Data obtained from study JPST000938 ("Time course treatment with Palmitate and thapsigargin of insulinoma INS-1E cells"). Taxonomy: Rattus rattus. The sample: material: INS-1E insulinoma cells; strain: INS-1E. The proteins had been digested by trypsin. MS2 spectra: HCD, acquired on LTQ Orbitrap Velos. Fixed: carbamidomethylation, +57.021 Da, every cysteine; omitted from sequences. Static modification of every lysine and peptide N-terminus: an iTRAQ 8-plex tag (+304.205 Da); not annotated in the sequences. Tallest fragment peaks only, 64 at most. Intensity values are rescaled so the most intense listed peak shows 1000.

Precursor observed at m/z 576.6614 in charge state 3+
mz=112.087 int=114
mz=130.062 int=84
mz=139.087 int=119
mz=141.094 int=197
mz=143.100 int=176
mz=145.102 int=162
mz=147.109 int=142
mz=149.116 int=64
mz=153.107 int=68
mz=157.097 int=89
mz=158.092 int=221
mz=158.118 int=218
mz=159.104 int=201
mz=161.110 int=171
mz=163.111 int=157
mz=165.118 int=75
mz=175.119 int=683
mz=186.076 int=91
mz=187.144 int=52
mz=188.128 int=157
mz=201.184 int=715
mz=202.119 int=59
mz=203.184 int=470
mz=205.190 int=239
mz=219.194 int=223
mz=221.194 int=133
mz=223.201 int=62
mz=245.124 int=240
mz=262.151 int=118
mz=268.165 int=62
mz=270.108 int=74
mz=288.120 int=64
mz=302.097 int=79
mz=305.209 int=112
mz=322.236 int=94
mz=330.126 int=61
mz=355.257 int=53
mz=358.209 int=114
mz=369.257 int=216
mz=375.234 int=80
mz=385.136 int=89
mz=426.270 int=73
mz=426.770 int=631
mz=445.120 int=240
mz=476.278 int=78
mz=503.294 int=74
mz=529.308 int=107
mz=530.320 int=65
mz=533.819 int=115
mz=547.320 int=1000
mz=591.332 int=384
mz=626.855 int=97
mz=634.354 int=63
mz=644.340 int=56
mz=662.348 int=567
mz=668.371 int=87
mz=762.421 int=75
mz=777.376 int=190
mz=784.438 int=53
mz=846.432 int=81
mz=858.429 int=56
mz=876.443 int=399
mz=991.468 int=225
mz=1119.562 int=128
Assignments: 175.119 = y1 +R, 262.151 = y2 +S, 375.234 = y3 +L, 476.278 = y4 +T, 547.320 = y5 +A, 662.348 = y6 +D, 777.376 = y7 +D, 876.443 = y8 +V, 991.468 = y9 +D, 369.257 = b1 2+ +K, 426.770 = b2 2+ +D, 533.819 = b4 2+ +VD, 591.332 = b5 2+ +D, 626.855 = b6 2+ +A, 158.092 = y1-NH3, 245.124 = y2-NH3, 358.209 = y3-NH3, 529.308 = y5-H2O, 644.340 = y6-H2O, 858.429 = y8-H2O, 668.371 = b7-H2O 2+, 270.108 = int(DAT-H2O), 288.120 = int(DAT), 302.097 = int(DDA), 330.126 = int(DVD), 112.087 = Imm-R-NH3, 305.209 = tag ion, 530.320 = y5-H2O isotope
Peptide call: KDVDDATLSR
Certainty: 0.99
Formula: C59[13C]14H126N20[15N]2O25
Mass error: -3.0 ppm
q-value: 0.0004
From protein: Peripherin (Prph, P21807)
Location: 199-208